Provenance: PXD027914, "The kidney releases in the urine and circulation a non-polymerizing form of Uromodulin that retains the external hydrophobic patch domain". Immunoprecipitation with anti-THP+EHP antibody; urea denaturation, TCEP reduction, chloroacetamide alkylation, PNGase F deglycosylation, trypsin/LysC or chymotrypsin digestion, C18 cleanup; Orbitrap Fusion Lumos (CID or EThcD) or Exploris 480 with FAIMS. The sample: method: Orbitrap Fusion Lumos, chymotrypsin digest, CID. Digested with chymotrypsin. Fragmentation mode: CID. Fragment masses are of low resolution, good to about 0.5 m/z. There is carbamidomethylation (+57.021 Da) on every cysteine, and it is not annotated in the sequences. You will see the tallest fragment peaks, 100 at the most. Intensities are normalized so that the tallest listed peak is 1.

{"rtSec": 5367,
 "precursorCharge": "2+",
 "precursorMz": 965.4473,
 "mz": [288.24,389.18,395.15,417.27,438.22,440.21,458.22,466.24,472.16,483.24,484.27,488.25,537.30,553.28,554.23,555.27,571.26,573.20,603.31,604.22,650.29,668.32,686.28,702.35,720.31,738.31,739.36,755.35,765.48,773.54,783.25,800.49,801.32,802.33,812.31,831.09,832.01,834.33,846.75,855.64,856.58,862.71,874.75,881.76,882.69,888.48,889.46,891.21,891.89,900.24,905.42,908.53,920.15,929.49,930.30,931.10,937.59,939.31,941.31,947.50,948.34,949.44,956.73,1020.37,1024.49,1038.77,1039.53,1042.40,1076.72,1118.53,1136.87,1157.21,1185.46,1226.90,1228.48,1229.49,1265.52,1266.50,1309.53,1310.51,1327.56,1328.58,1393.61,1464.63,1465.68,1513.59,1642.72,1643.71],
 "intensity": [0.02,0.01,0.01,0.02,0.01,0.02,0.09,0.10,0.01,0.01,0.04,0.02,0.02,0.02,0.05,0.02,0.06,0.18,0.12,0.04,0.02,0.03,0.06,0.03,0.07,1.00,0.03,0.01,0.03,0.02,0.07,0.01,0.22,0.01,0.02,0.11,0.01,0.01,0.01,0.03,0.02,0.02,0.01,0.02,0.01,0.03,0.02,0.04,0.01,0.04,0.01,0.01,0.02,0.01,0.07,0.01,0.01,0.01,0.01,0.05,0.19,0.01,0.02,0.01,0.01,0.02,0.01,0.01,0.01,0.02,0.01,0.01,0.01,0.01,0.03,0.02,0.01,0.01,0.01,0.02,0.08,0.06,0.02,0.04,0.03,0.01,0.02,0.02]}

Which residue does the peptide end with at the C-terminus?
Residue: leucine or isoleucine (L/I).

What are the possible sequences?
[Gln->pyro-Glu]-QGTPVAQM[Oxidation]TEDAVDAERL, probability 99%

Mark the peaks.
603.31: y5
831.09: y15^2+
466.24: b5
1327.56: b13
1328.58: b13 isotope
604.22: y5 isotope
1464.63: y13
1228.48: b12
1465.68: y13 isotope
888.48: y8
702.35: y6
537.30: b6
288.24: y2
1229.49: b12 isotope
889.46: y8 isotope

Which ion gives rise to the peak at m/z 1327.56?
Peak m/z 1327.56 -> b13: the first 13 residues (QGTPVAQMTEDAV), charge 1+.